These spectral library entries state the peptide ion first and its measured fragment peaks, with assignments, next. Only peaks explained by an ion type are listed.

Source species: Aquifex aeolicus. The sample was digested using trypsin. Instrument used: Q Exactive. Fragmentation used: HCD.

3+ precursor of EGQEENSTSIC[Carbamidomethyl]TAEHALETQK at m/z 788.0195
169.0604|19 = b2-H2O
186.0872|42 = internal GQ
258.1073|18 = internal QE
297.1189|100 = b3-H2O
315.1298|19 = b3
376.2195|30 = y3
426.1593|40 = b4-H2O
444.1733|12 = b4
505.2666|19 = y4
618.3492|13 = y5
644.3008|39 = y11++
689.3821|29 = y6
700.8461|28 = y12++
744.3648|38 = y13++
794.8796|39 = y14++
826.4462|30 = y7
829.8998|18 = y15-NH3++
838.4039|36 = y15++
838.9028|42 = y15++ isotope
886.9107|23 = y16-NH3++
895.4259|49 = y16++
951.4385|14 = y17-NH3++
951.9357|18 = y17-NH3++ isotope
955.4822|16 = y8
959.9459|30 = y17++
1015.4620|12 = y18-H2O++
1015.9510|12 = y18-NH3++
1024.4662|22 = y18++
1026.5137|22 = y9
1127.5648|20 = y10
1128.5680|22 = y10 isotope
1270.5771|11 = y11-NH3
1287.5968|47 = y11
1487.6957|15 = y13
Estimated probability: 99%